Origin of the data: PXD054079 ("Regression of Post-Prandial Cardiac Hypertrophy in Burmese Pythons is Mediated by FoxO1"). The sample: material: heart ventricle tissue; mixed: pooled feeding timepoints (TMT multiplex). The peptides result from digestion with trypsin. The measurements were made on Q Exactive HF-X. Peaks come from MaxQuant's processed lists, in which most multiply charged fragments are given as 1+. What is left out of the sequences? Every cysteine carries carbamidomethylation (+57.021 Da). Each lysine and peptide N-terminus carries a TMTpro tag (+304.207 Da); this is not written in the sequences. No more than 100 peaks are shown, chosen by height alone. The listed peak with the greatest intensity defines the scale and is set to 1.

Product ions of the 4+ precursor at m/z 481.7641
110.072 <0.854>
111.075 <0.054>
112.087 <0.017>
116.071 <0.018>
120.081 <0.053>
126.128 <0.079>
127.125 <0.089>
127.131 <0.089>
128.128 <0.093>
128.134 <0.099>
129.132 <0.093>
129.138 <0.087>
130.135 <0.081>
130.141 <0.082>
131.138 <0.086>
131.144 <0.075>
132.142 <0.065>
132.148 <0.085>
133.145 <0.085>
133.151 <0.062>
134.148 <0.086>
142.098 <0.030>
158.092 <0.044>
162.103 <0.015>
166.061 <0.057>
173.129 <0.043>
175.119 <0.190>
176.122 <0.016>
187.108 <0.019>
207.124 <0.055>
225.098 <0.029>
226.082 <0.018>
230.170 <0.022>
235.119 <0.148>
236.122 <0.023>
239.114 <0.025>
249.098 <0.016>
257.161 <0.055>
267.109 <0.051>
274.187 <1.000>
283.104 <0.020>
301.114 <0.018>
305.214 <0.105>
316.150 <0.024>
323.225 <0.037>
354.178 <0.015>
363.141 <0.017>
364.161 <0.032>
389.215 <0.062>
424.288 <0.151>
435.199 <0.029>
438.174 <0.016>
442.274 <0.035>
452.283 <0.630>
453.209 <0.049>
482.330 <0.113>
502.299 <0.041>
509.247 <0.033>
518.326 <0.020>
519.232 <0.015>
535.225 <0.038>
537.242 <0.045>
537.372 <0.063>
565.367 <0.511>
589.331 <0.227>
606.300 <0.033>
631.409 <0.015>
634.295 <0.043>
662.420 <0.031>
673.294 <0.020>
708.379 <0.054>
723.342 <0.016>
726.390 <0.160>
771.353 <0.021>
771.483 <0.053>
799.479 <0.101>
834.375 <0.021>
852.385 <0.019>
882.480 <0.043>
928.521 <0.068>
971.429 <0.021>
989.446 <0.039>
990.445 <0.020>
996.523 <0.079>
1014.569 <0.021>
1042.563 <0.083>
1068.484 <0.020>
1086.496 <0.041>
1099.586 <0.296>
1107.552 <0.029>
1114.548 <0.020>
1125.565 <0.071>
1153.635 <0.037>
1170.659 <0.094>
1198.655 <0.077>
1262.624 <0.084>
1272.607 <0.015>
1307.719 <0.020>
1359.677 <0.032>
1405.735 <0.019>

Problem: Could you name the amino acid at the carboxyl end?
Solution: Arginine, symbol R.

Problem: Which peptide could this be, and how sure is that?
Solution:
1. FIPHENGVHSIDVR | 99%

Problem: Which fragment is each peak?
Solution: y1 175.119, y2 274.187, y3 389.215, y4 502.299, y5 589.331, y6 726.390, y8 882.480, y9 996.523, y10 1125.565, y11 1262.624, y12 1359.677, b1 452.283, b2 565.367, b3 662.420, b4 799.479, b5 928.521, b6 1042.563, b7 1099.586, b8 1198.655, y1-NH3 158.092, y2-NH3 257.161, y6-H2O 708.379, y10-H2O 1107.552, a1 424.288, a2 537.372, a4 771.483, a6 1014.569, a8 1170.659, int(PH-CO) 207.124, int(HS) 225.098, int(PH) 235.119, int(HE-CO) 239.114, int(HE-H2O) 249.098, int(HE) 267.109, int(ENG-H2O) 283.104, int(ENG) 301.114, int(SID) 316.150, int(PHE) 364.161, int(HENG) 438.174, int(HSID) 453.209, int(PHENG) 535.225, int(PHENGV) 634.295, imm. H 110.072, imm. R-NH3 112.087, imm. F 120.081, tag ion 305.214, reporter ion 126.128, reporter ion 127.125, reporter ion 127.131, reporter ion 128.128, reporter ion 128.134, reporter ion 129.132, reporter ion 129.138, reporter ion 130.135, reporter ion 130.141, reporter ion 131.138, reporter ion 131.144, reporter ion 132.142, reporter ion 132.148, reporter ion 133.145, reporter ion 133.151, reporter ion 134.148, imm. H 13C 111.075, y1 13C 176.122, int(PH) 13C 236.122

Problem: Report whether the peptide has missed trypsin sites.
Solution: Zero.

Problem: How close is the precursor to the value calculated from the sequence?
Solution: With a calculated m/z of 481.7645, the error comes to -0.7 ppm.

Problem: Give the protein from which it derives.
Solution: Filamin-C (FLNC, A0A9F5IMK9), residues 2471 to 2484.

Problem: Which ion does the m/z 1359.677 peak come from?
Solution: At m/z 1359.677: y12, corresponding to the last 12 residues (PHENGVHSIDVR), charge 1+.